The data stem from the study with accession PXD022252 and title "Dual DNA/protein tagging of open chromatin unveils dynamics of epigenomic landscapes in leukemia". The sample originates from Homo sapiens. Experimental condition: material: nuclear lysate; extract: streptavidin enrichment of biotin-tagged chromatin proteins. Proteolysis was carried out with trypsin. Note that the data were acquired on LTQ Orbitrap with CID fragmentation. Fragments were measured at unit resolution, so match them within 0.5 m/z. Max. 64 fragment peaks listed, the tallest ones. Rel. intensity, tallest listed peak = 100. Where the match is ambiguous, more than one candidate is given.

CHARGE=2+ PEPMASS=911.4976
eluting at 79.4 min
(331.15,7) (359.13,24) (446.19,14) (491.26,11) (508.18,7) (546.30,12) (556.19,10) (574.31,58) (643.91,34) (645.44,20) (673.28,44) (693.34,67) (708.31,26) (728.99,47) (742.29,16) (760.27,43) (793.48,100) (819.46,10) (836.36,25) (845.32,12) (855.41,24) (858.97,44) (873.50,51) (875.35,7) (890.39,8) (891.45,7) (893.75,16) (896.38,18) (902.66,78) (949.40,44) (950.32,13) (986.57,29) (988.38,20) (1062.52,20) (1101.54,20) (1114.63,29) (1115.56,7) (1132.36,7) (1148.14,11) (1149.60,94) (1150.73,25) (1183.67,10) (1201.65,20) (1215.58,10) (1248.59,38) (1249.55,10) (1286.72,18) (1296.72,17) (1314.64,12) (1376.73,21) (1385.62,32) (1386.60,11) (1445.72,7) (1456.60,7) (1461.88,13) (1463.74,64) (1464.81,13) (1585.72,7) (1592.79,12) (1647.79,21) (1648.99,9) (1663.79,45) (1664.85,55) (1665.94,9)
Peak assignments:
* 508.18 = y(4)+
* 708.31 = y(6)+
* 836.36 = y(7)+
* 949.40 = y(8)+
* 1062.52 = y(9)+
* 1149.60 = y(10)+
* 1248.59 = y(11)+
* 1376.73 = y(12)+
* 1463.74 = y(13)+
* 359.13 = b(1)+
* 446.19 = b(2)+
* 574.31 = b(3)+
* 673.28 = b(4)+
* 760.27 = b(5)+
* 873.50 = b(6)+
* 986.57 = b(7)+
* 1114.63 = b(8)+
* 1201.65 = b(9)+
* 1314.64 = b(10)+
* 1461.88 = b(11)+
* 1647.79 = b(13)+
* 491.26 = y(4)-NH3+
* 1445.72 = y(13)-H2O+
* 556.19 = b(3)-H2O+
* 742.29 = b(5)-H2O+
* 855.41 = b(6)-H2O+
* 1183.67 = b(9)-H2O+
* 1296.72 = b(10)-H2O+
* 331.15 = a(1)+
* 546.30 = a(3)+
* 1286.72 = a(10)+
* 902.66 = p-H2O++
* 950.32 = y(8)+ M+1
* 1115.56 = b(8)+ M+1
* 1150.73 = y(10)+ M+1
* 1249.55 = y(11)+ M+1
* 1464.81 = y(13)+ M+1
* 1648.99 = b(13)+ M+1
Potential peptides:
1. [TMT6plex]-ESQVSILQSLFGER (prob. 99%)
Modifications: a TMT 6/10/11-plex tag on the N-terminus
Theoretical neutral mass: 1820.9835 Da
Matched intensity: 61%
Backbone bonds with an ion: 12 of 13
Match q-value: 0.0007
From protein: Origin recognition complex subunit 5 (ORC5, O43913)
Organism: Homo sapiens
Measured neutral mass: 1820.981 Da
Order not fixed by the main ion series: G12-E13